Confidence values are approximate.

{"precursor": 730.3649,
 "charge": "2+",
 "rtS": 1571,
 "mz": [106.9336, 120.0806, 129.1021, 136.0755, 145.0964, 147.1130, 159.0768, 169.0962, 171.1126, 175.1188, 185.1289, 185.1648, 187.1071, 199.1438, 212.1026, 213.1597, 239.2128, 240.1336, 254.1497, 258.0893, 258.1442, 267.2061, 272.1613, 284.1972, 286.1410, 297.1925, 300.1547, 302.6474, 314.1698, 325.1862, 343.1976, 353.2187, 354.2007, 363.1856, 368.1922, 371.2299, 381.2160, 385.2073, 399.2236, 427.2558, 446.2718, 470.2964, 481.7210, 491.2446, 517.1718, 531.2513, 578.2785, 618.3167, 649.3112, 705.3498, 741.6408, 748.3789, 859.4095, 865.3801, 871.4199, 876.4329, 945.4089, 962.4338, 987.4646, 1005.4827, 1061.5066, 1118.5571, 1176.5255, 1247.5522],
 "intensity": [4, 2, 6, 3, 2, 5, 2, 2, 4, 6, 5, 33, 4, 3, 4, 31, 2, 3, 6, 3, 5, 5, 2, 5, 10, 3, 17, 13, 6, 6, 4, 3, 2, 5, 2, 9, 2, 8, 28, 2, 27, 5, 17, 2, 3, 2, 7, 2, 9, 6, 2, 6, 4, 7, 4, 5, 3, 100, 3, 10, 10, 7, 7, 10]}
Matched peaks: int. GT = 159.0768 | y1 = 175.1188 | int. LA = 185.1289 | a2 = 185.1648 | b2 = 213.1597 | int. PC(cam) = 258.0893 | b3 = 284.1972 | int. ADV = 286.1410 | int. LAD = 300.1547 | a4 = 371.2299 | b4-H2O = 381.2160 | b4 = 399.2236 | y4 = 446.2718 | y9++ = 481.7210 | int. PC(cam)SGD = 517.1718 | y10++ = 531.2513 | y6 = 618.3167 | y7 = 705.3498 | y8 = 865.3801 | y9-NH3 = 945.4089 | y9 = 962.4338 | y10 = 1061.5066 | y11 = 1176.5255 | y12 = 1247.5522
First choice: VLADVPC(cam)SGDGTLR (99%)
PTMs: carbamidomethylation on C7
Calculated monoisotopic mass: 1458.7137 Da
Precursor mass error: +1.1 ppm
Cleavages seen: 9 of 13
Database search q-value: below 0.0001
Protein match: tRNA (cytosine(34)-C(5))-methyltransferase (EmuJ_000210000, A0A087W1D2)
Precursor neutral mass: 1458.715 Da
Apparently also in the isolation window: LGTALEQVASQSEK (2+), giving y1 = 147.1130 | b2 = 171.1126 | b3 = 272.1613 | b4 = 343.1976 | y3 = 363.1856 | y4 = 491.2446 | y5 = 578.2785 | y6 = 649.3112 | y7 = 748.3789 | y9 = 1005.4827

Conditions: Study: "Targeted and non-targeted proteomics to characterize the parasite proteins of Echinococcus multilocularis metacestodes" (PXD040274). Sampled organism(s): Echinococcus multilocularis. Sample conditions: material: metacestode vesicle tissue; method: nanoLC C18, Q Exactive, data-dependent label-free. Proteins were subjected to digestion with trypsin. Fragmentation: HCD.